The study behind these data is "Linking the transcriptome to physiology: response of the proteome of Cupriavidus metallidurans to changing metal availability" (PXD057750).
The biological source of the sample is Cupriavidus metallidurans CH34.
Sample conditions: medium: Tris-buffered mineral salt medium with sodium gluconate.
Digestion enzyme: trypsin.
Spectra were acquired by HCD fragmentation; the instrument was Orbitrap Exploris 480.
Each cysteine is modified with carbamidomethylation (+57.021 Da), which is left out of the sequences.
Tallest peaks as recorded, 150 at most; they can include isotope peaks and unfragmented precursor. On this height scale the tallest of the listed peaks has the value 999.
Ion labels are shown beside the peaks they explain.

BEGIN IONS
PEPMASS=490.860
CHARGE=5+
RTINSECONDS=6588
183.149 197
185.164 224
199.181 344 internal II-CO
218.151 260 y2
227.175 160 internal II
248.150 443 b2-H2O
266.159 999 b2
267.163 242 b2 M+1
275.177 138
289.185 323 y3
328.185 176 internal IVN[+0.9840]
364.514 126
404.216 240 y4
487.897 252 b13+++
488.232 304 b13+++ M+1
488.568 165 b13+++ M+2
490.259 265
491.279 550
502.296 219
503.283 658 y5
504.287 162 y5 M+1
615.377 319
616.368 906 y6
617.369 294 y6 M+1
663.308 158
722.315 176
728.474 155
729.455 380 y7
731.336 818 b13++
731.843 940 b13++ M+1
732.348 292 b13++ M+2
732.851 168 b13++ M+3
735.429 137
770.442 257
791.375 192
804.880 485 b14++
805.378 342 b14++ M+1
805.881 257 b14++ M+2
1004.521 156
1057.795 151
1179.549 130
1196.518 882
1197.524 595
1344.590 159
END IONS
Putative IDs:
#1 HKPEFTPHVDTGDFIIIVN[+0.9840]AAK (90%)
Chemical formula: C113H172N28O33; Cleavages seen: 9 of 21; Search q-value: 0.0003; Protein match: Large ribosomal subunit protein uL13 (rplM, Q1LRD0); Location: 40-61; Species: Cupriavidus metallidurans; Residues whose order the peaks leave open: H1-K2, P3-D13, A21-K22